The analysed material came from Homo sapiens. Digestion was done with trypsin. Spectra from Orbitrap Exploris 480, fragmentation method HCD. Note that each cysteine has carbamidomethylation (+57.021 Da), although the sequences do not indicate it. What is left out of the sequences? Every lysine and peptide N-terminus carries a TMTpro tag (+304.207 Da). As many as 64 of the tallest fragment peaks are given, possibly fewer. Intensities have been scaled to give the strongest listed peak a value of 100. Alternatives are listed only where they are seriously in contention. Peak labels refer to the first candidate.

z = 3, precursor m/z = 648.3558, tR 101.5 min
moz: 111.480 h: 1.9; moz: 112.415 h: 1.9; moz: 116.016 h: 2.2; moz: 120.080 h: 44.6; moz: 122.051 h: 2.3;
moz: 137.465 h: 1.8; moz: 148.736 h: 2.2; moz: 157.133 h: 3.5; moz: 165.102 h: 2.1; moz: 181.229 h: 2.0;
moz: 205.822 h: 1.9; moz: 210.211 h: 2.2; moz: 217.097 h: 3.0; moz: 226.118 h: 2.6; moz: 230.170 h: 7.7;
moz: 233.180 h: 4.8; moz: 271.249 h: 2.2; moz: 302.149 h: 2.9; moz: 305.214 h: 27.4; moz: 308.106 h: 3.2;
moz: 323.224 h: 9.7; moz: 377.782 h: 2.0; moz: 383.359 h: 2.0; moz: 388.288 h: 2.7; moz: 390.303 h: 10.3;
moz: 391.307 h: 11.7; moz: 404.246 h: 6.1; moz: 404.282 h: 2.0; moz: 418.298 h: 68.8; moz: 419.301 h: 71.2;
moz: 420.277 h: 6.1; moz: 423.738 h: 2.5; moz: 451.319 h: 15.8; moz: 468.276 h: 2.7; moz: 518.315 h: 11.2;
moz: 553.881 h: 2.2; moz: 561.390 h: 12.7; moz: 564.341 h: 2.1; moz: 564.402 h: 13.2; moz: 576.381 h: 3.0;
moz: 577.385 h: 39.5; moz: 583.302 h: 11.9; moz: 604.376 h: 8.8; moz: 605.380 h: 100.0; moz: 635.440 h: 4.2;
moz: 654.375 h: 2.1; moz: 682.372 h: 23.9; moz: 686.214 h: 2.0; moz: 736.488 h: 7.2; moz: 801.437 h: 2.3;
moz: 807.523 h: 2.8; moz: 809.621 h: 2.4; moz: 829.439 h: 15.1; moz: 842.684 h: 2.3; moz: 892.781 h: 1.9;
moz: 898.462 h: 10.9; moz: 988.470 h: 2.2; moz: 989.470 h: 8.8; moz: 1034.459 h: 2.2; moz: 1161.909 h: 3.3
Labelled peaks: y1 +K = 451.319, y2 +L = 564.402, y3 +A = 635.440, y4 +T = 736.488, y5 +A = 807.523, b1 +Y = 468.276, b2 +D = 583.302, b3 +V = 682.372, b4 +F = 829.439, b5 +C = 989.470, a3 = 654.375, immonium F = 120.080, tag ion = 305.214
Call: YDVFCFATALK
Match confidence: 0.99
Calculated monoisotopic mass: 1942.0520 Da
Share of listed intensity explained: 28%
Bonds covered: 10 of 10
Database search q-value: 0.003
Source protein: Hyaluronan and proteoglycan link protein 3 (HAPLN3, Q96S86)
Taxon: Homo sapiens
Measured neutral mass: 1942.046 Da
Order not fixed by the main ion series: none